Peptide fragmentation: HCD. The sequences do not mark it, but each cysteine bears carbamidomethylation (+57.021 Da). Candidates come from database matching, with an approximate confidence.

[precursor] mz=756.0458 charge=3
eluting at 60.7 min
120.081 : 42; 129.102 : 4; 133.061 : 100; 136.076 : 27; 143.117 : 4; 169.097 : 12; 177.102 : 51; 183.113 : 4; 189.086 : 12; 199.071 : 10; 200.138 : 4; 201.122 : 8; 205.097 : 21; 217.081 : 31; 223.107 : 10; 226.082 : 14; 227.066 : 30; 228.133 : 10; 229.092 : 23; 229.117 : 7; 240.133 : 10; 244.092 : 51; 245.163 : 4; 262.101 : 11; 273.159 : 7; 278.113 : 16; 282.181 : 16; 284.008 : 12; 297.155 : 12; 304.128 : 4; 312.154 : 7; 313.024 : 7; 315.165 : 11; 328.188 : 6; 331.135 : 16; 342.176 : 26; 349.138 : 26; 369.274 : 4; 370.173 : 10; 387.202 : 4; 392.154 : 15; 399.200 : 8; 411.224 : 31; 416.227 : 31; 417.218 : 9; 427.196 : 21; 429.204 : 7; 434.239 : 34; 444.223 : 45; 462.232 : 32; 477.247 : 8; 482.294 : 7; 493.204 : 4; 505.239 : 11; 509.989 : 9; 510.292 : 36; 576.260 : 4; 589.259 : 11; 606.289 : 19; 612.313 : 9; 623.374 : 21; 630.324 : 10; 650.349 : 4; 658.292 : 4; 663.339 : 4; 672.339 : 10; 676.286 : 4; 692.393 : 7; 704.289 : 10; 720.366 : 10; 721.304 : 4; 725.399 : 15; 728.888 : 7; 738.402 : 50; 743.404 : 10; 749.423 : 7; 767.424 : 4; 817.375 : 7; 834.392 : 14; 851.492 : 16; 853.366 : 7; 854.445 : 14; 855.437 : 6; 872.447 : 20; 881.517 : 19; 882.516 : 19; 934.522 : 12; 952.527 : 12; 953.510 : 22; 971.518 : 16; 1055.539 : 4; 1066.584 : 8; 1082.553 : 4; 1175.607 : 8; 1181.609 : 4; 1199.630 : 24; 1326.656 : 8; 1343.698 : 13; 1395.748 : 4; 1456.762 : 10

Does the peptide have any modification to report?
Nope.

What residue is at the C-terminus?
Asparagine, N.

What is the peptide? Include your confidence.
- GFGSLPALEVLDLTYNNLSEN | 99%

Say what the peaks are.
{"y1": 133.061, "y2": 262.101, "y3": 349.138, "y5": 576.260, "y7": 853.366, "b2": 205.097, "b5": 462.232, "b7": 630.324, "b8": 743.404, "b9": 872.447, "b10": 971.518, "b12": 1199.630, "y2-H2O": 244.092, "b4-H2O": 331.135, "b5-H2O": 444.223, "b7-H2O": 612.313, "b8-H2O": 725.399, "b9-H2O": 854.445, "b10-H2O": 953.510, "b11-H2O": 1066.584, "b12-H2O": 1181.609, "b14-H2O": 1395.748, "a2": 177.102, "a5": 434.239, "int. LPA": 282.181, "int. NLS-H2O": 297.155, "int. NLS": 315.165, "int. VLD": 328.188, "int. NNL": 342.176, "int. YNN": 392.154, "int. PALE": 411.224, "int. TYNN": 493.204, "int. YNNL": 505.239, "int. PALEV": 510.292, "int. PALEVL": 623.374, "F immonium": 120.081, "Y immonium": 136.076}

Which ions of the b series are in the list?
b2, b5, b7, b8, b9, b10 and b12.

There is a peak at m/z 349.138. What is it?
Peak at m/z 349.138, assigned y3: the last 3 residues (SEN), charge 1+.

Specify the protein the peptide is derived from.
Ras suppressor protein 1 (RSU1, Q15404), residues 104 to 124.